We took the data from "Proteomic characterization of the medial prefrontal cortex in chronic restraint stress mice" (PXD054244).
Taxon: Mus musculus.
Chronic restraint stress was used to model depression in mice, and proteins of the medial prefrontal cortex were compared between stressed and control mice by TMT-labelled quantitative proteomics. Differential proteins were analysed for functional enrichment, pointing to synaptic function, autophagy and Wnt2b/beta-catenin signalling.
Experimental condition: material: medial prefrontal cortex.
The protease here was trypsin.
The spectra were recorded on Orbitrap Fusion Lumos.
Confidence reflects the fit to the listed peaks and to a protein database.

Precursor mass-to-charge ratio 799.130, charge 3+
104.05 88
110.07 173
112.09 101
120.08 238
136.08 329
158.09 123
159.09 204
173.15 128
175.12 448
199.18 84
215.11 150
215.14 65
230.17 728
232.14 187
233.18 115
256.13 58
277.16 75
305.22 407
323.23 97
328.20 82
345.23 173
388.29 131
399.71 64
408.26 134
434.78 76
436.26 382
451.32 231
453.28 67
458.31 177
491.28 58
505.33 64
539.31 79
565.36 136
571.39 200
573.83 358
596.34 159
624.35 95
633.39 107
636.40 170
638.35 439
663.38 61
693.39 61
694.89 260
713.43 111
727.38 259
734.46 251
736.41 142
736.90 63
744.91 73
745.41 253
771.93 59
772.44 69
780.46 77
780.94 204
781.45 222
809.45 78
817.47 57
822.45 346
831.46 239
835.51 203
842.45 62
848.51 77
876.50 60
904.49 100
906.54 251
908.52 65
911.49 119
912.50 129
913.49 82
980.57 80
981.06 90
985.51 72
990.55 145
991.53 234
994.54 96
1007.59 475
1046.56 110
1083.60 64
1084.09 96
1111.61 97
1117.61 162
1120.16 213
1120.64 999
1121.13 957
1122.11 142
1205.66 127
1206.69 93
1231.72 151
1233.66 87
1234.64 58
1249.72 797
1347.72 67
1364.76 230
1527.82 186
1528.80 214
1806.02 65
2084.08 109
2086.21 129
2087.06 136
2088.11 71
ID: [TMTpro]-MK[TMTpro]YDEITATYLLLGR - 0.99
Elemental formula: C97[13C]14H181N21[15N]4O30S | Theoretical neutral mass: 2394.3478 Da | From protein: MAP/microtubule affinity-regulating kinase 3 (Mark3, Q03141) | Location: 352-366 | Species: Mus musculus | Neutral mass: 2394.368 Da | Residues whose order the peaks leave open: none
Annotated peaks:
* 104.05 = immonium M
* 112.09 = immonium R-NH3
* 136.08 = immonium Y
* 158.09 = y1-NH3
* 175.12 = y1
* 215.11 = y2-NH3
* 215.14 = internal IT
* 232.14 = y2
* 277.16 = internal YL
* 305.22 = whole tag
* 328.20 = y3-NH3
* 345.23 = y3
* 408.26 = a1
* 434.78 = b2²⁺
* 436.26 = b1
* 458.31 = y4
* 571.39 = y5
* 573.83 = b4²⁺
* 638.35 = b5²⁺
* 694.89 = b6²⁺
* 734.46 = y6
* 736.41 = b7-H2O²⁺
* 736.90 = b7-NH3²⁺
* 745.41 = b7²⁺
* 771.93 = b8-H2O²⁺
* 780.94 = b8²⁺
* 822.45 = b9-H2O²⁺
* 831.46 = b9²⁺
* 835.51 = y7
* 904.49 = b10-NH3²⁺
* 906.54 = y8
* 980.57 = y14²⁺
* 1007.59 = y9
* 1231.72 = y11-H2O
* 1249.72 = y11
* 1347.72 = y12-NH3
* 1364.76 = y12
* 1527.82 = y13